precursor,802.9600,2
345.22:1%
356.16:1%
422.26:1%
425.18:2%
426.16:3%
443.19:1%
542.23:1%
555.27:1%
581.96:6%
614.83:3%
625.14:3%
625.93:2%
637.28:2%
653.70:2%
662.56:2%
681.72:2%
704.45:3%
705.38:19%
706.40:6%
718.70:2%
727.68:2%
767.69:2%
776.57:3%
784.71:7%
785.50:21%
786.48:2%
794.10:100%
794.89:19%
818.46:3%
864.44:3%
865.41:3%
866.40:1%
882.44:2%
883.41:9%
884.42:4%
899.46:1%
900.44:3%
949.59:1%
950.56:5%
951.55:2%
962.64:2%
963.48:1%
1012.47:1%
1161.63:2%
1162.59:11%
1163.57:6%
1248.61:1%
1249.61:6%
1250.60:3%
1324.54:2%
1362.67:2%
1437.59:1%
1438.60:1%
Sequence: QNISPDK[Label:2H(4)]IPWSALK[Label:2H(4)] - very likely, 90%
Mass error: -7.4 ppm
Explained intensity: 66%
Protein match: Cytoplasmic dynein 1 heavy chain 1 (DYNC1H1, Q14204)
Protein's organism: Homo sapiens
Ions assigned: 356.16 b3, 422.26 y4, 425.18 b4-H2O, 426.16 b4-NH3, 443.19 b4, 581.96 y10++, 637.28 b6-H2O, 705.38 y6, 706.40 y6 isotope, 794.10 prec-H2O++, 818.46 y7, 882.44 b8-H2O, 883.41 b8-NH3, 884.42 b8-NH3 isotope, 900.44 b8, 950.56 y8, 951.55 y8 isotope, 1162.59 y10, 1163.57 y10 isotope, 1249.61 y11, 1250.60 y11 isotope

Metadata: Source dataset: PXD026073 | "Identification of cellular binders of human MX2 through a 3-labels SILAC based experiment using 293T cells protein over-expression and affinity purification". Sample source (organism): Homo sapiens. Protease for the digest: trypsin. MS/MS acquired on LTQ Orbitrap Velos. Expect fragment mass errors of up to 0.5 m/z.